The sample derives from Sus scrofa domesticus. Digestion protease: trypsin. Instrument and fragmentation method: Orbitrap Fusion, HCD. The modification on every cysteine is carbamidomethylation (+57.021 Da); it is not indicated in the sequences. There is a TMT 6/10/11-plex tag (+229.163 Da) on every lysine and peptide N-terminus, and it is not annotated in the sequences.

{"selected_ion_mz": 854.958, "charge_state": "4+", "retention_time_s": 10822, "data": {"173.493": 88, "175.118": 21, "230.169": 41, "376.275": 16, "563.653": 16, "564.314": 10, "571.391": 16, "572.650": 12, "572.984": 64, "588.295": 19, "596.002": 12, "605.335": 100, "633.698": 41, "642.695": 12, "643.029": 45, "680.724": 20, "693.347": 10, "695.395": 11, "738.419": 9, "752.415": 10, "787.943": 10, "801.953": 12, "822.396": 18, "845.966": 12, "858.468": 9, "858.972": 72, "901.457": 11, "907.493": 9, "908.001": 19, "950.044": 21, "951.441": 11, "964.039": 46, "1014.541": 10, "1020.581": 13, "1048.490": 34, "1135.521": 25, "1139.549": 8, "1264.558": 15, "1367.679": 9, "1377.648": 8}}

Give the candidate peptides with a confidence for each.
DSENKRPAFVNPLILESPEEEELFR (prob. 99%)

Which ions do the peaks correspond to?
175.12 y1+ | 230.17 tag ion | 564.31 y4+ | 572.98 b11+++ | 605.34 b12+++ | 643.03 b13+++ | 680.72 b14+++ | 693.35 y5+ | 752.42 b9++ | 801.95 b10++ | 822.40 y6+ | 858.97 b11++ | 907.49 b12++ | 908.00 b12++ isotope | 951.44 y7+ | 964.04 b13++ | 1020.58 b14++ | 1048.49 y8+ | 1135.52 y9+ | 1264.56 y10+ | 1377.65 y11+
Likely co-fragmented peptide: GWDEALLTMSK/2 at m/z 854.97, with 376.28 y1+ | 588.30 b3+ | 695.40 y4+ | 901.46 b6+ | 1014.54 b7+